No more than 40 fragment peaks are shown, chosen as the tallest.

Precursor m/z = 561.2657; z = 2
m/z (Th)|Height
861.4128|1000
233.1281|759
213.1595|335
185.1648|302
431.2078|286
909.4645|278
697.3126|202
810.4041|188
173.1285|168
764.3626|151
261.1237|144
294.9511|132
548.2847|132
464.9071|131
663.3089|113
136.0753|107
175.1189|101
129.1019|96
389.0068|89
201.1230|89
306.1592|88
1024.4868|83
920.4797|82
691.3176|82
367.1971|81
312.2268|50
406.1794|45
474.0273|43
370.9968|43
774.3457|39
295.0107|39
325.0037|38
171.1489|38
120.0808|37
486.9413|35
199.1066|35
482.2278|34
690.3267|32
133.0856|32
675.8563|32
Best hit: PYPTDLEMR - confident, 99%
PTMs: none | Theoretical neutral mass: 1120.5223 Da | Mass error: -4.9 ppm | Matched intensity: 52% | Cleavages seen: 7 of 8 | Source protein: Mediator of RNA polymerase II transcription subunit 4 (MED4, Q9NPJ6) | Position in protein: 175-183
Matched peaks: 861.41 y7, 233.13 a2, 431.21 y7²⁺, 764.36 y6, 261.12 b2, 548.28 y4, 663.31 y5, 136.08 Imm-Y, 175.12 y1, 306.16 y2, 1024.49 y8, 199.11 internal PT

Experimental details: organism=Homo sapiens. Peptides were generated by digestion with trypsin. Fragmentation = HCD.